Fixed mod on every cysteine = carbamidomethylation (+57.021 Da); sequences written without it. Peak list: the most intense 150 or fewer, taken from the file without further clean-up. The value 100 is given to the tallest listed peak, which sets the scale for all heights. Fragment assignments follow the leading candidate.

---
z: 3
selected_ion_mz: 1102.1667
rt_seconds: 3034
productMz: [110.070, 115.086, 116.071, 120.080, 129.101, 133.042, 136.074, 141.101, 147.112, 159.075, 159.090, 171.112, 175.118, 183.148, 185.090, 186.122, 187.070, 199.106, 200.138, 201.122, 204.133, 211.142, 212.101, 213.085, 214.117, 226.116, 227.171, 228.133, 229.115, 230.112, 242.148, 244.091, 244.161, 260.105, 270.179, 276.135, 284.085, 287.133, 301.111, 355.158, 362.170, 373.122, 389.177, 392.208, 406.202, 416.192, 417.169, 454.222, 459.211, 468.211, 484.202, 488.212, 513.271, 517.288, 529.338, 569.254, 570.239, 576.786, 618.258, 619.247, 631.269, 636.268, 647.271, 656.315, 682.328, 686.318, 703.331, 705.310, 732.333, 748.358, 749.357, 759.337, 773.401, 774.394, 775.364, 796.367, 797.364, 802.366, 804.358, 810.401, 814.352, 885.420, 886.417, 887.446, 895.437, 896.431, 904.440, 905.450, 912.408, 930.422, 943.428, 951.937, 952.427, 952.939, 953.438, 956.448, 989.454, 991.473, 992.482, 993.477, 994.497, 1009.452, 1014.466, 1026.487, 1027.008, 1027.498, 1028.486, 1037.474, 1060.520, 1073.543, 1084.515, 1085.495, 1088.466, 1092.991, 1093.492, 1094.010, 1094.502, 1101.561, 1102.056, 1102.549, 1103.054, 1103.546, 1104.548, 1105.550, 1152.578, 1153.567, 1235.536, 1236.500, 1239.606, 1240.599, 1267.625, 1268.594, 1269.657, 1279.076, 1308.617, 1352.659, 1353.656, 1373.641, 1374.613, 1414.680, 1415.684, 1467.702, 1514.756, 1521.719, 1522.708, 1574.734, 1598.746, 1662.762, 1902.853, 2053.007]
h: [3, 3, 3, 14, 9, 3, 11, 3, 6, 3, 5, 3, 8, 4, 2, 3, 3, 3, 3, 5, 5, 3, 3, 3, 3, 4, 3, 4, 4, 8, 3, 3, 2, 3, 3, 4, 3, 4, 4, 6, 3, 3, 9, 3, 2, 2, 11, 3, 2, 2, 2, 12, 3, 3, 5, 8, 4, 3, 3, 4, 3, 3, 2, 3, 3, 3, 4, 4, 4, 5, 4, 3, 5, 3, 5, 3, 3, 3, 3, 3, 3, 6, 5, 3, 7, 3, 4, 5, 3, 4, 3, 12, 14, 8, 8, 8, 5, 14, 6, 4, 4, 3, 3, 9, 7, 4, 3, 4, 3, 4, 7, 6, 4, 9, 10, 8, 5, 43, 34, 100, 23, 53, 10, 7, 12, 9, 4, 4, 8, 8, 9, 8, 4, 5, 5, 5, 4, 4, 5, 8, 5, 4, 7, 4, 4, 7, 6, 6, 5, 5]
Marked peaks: y1 at 147.112, y2 at 204.133, y5 at 517.288, y7 at 748.358, y8 at 885.420, y9 at 956.448, y11 at 1152.578, y11++ at 576.786, y12 at 1239.606, y14 at 1467.702, y15 at 1598.746, y19++ at 1026.487, b2 at 230.112, b3 at 287.133, b6 at 636.268, b23++ at 1279.076, y1-H2O at 129.101, y2-H2O at 186.122, b2-H2O at 212.101, b2-NH3 at 213.085, b4-H2O at 416.192, b4-NH3 at 417.169, b5-NH3 at 488.212, b6-H2O at 618.258, b6-NH3 at 619.247, b7-NH3 at 732.333, b11-NH3 at 1236.500, int. PQE at 355.158, int. PQEV at 454.222, Imm-H at 110.070, Imm-F at 120.080, Imm-C(cam) at 133.042, y7 isotope at 749.357, y8 isotope at 886.417, y12 isotope at 1240.599
Peptide: QTGFAMLCETNPQEVMDLSPVAHCAALEGK - 90%
PTMs: only the fixed ones | Chemical formula: C139H222N38O47S4 | Calculated mass: 3303.5032 Da | Error: -7.6 ppm | Backbone bonds with an ion: 14 of 29 | Residues whose order the peaks leave open: Q1-T2, F4-M6, L7-N11, P12-V15, D17-L18, P20-V21, C24-A25, A26-E28

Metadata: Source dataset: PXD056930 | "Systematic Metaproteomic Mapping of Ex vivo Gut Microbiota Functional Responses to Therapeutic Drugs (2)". Ex vivo fecal microbiota cultured with drugs; proteins trypsin-digested; label-free nanoLC-MS/MS on C18 tip column, 1 h gradient, Orbitrap Exploris 480, DDA top-15 HCD. Protease: trypsin. Instrument = Orbitrap Exploris 480; fragmentation = HCD.